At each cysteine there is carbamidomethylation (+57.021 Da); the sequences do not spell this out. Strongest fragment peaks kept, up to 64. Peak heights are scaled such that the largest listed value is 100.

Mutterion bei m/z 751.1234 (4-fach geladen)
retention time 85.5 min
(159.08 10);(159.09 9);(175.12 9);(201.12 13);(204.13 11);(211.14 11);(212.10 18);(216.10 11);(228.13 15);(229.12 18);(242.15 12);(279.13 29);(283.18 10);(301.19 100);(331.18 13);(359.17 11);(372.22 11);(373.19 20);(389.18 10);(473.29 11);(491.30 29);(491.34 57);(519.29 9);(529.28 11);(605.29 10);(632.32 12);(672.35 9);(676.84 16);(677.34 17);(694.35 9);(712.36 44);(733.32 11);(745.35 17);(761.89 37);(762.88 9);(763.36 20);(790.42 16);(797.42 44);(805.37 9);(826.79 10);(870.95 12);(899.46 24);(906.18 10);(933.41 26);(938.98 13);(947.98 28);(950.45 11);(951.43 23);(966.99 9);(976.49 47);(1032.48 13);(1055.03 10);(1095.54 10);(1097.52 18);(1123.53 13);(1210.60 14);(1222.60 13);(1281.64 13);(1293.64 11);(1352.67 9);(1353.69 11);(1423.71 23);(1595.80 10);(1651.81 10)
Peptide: LDAGTFGTMGVGPGFAVAAALFCRDFAPGK
Estimated confidence: 0.99
Calculated mass: 3000.4626 Da
Mass error: +0.6 ppm
Explained intensity: 67%
Bonds covered: 21 of 29
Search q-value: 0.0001
Taxon: Drosophila melanogaster
Neutral mass: 3000.464 Da
Peak annotations: 204.13 y2 +GK, 301.19 y3 +P, 372.22 y4 +A, 519.29 y5 +F, 790.42 y7 +RD, 950.45 y8 +C, 1097.52 y9 +F, 1210.60 y10 +L, 1281.64 y11 +A, 1352.67 y12 +A, 676.84 y12^2+, 1423.71 y13 +A, 712.36 y13^2+, 761.89 y14^2+ +V, 797.42 y15^2+ +A, 870.95 y16^2+ +F, 899.46 y17^2+ +G, 947.98 y18^2+ +P, 632.32 y18^3+, 976.49 y19^2+ +G, 229.12 b2 +LD, 605.29 b6, 763.36 b8 +GT, 951.43 b10 +MG, 283.18 y3-18, 938.98 y18-18^2+, 745.35 b8-18, 933.41 b10-18, 1032.48 b11-18, 201.12 a2, 159.08 int GT, 212.10 int GPG, 242.15 int AVA, 359.17 int GPGF, 373.19 int PGFA, 677.34 y12^2+ isotope

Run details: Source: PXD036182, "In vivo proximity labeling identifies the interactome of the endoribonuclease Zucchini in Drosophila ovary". Source species: Drosophila melanogaster. The sample: material: ovary; genotype: transgenic Zucchini-TurboID; treatment: bait: Zucchini-TurboID; extract: streptavidin-enriched biotinylated peptides. Peptides were produced with trypsin as the protease. Fragmentation by HCD; spectra measured on Orbitrap Eclipse.